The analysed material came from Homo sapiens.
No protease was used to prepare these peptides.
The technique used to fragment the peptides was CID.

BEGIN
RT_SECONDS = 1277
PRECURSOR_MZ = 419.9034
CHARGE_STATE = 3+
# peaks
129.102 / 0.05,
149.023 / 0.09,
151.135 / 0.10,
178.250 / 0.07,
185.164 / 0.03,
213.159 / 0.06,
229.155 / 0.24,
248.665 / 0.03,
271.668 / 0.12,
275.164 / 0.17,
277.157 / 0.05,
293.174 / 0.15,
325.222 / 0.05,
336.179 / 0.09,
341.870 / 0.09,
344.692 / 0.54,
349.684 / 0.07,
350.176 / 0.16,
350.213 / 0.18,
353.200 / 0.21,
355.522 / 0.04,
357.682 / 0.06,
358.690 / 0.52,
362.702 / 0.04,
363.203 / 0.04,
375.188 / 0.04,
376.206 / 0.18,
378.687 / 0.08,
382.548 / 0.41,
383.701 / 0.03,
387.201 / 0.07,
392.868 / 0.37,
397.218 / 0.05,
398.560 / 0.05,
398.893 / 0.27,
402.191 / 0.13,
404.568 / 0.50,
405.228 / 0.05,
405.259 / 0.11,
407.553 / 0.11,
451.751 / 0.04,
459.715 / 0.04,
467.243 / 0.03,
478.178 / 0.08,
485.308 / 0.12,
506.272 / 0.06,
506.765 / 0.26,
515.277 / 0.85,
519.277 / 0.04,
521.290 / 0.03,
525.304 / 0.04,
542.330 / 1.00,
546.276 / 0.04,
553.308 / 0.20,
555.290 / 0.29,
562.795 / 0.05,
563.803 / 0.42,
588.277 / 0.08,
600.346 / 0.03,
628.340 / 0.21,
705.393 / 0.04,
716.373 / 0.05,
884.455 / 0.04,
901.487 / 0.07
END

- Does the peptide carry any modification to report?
  None.

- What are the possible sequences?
  KPVGGNYGKQPL, probability 99%

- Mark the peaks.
  y2 (229.155); y5++ (271.668); b6++ (277.157); b3 (325.222); b7-H2O++ (349.684); b7-NH3++ (350.176); y6++ (353.200); b7++ (358.690); b8-NH3++ (378.687); b8++ (387.201); y9++ (467.243); y4 (485.308); b10-H2O++ (506.272); b10-NH3++ (506.765); b10++ (515.277); y5-NH3 (525.304); y5 (542.330); b6 (553.308); b11-NH3++ (555.290); b11++ (563.803); internal PVGGNY (588.277); y6 (705.393); b7 (716.373); b9-NH3 (884.455); b9 (901.487)

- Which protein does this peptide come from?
  Eukaryotic translation initiation factor 3 subunit C-like protein (EIF3CL, B5ME19), residues 25 to 36 (shared; other genes: 1).

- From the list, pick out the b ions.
  b3, b6, b7, b8, b9, b10 and b11.

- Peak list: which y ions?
  y2, y4, y5, y6 and y9.